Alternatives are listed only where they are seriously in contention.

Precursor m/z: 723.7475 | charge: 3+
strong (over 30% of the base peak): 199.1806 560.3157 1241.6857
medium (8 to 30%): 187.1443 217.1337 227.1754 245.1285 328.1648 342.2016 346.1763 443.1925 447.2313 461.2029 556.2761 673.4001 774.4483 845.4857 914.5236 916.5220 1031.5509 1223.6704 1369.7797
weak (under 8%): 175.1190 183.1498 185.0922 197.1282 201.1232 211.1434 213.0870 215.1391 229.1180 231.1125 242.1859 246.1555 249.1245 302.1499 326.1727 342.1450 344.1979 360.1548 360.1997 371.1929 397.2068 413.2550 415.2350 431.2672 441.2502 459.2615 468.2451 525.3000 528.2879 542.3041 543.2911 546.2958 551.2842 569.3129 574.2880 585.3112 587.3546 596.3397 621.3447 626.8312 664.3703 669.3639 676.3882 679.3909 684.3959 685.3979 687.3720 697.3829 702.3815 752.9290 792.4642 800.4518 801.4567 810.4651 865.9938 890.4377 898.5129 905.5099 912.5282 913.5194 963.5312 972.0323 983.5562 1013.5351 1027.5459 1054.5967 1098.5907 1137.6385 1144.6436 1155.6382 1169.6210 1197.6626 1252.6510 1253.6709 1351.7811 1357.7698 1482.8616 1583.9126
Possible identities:
- IIDPFTLKPLDAATILSNAR [99%]
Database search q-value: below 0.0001; Observed mass: 2168.221 Da; Order taken from the database: P9-L10
Identified fragments: {"1241.69": "y12", "199.18": "a2", "560.32": "y5", "447.23": "y4", "774.45": "y7", "673.40": "y6", "346.18": "int PFT", "916.52": "y9", "227.18": "b2", "245.13": "int PF", "342.20": "b3", "328.16": "int PFT-H2O", "1369.78": "y13", "187.14": "int TL-CO", "217.13": "int PF-CO", "461.20": "int DPFT", "914.52": "y17 2+", "845.49": "y8", "1223.67": "y12-H2O", "1031.55": "y10", "175.12": "y1", "326.17": "int IDP", "587.35": "int PFTLK", "459.26": "int PFTL", "360.15": "int DPF", "215.14": "int TL", "242.19": "int LK", "685.40": "y13 2+", "972.03": "y18 2+", "1482.86": "y14", "213.09": "int DP", "360.20": "y3", "183.15": "int PL-CO", "792.46": "y15 2+", "468.25": "int PLDAA", "185.09": "int DP-CO", "397.21": "int PLDA", "687.37": "b6", "249.12": "int FT", "669.36": "b6-H2O", "211.14": "int PL", "676.39": "y13-H2O 2+", "231.11": "int FT-H2O", "1583.91": "y15", "543.29": "y5-NH3", "201.12": "int LS", "246.16": "y2", "898.51": "y9-H2O", "542.30": "y5-H2O", "229.12": "int ID", "197.13": "int TL-H2O", "1013.54": "y10-H2O", "801.46": "b7 iso1", "371.19": "int LDAA", "800.45": "b7", "621.34": "y12 2+", "865.99": "y16 2+", "1351.78": "y13-H2O"}

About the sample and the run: Organism of origin: Dreissena polymorpha. The protein sample was treated with trypsin for digestion. Recorded on Q Exactive.